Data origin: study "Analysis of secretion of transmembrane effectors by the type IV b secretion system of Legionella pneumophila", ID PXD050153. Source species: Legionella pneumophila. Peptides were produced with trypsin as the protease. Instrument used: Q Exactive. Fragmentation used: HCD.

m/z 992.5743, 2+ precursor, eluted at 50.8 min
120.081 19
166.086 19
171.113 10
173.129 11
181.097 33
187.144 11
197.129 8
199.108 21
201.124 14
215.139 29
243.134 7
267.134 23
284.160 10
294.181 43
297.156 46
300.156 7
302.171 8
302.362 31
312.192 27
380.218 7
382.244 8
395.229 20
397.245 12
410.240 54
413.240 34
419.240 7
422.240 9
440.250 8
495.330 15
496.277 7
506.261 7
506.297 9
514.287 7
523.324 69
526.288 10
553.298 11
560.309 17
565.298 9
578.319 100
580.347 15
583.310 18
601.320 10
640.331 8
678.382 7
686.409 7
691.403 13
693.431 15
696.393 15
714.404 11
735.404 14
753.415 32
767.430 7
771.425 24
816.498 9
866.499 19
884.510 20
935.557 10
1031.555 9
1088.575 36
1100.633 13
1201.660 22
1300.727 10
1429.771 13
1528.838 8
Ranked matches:
- TVTLEGIGIPAQLLPTLTF	0.99
Elemental formula: C93H154N20O27; Precursor mass error: +2.4 ppm; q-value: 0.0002; Residues the ladder does not order: T1-V2, L4-G6, P10-L13, P15-T16
Fragment matches: 120.081 imm. F | 166.086 y1 | 173.129 a2 | 201.124 b2 | 267.134 y2 | 284.160 b3-H2O | 294.181 internal-LPT-H2O | 297.156 internal-PAQ | 300.156 internal-LEG | 302.171 b3 | 312.192 internal-LPT | 380.218 y3 | 397.245 b4-H2O | 410.240 internal-IPAQ | 413.240 internal-LEGI | 523.324 internal-PAQLL | 526.288 b5-H2O | 560.309 y5-H2O | 578.319 y5 | 583.310 b6-H2O | 601.320 b6 | 686.409 a7 | 691.403 y6 | 696.393 b7-H2O | 714.404 b7 | 753.415 b8-H2O | 771.425 b8 | 866.499 b9-H2O | 884.510 b9 | 1100.633 y10